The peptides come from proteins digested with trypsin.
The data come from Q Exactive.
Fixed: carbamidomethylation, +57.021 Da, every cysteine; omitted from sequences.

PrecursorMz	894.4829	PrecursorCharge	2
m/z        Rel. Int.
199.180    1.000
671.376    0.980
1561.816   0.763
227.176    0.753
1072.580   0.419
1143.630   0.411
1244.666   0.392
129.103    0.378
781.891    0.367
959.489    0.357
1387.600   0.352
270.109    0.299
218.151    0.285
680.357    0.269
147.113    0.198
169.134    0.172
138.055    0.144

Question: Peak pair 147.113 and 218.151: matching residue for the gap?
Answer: The two peaks differ by 71.038; this matches alanine (A), residue mass 71.037.

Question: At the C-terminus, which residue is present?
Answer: K, that is, lysine.

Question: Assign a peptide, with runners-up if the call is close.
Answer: LISETTAICKPEQVAK
Reliability: near certain
Other contenders: none found

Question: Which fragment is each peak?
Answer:
129.10	y1-18
147.11	y1
199.18	a2
218.15	y2
227.18	b2
671.38	y6
959.49	y8
1072.58	y9
1143.63	y10
1244.67	y11
1561.82	y14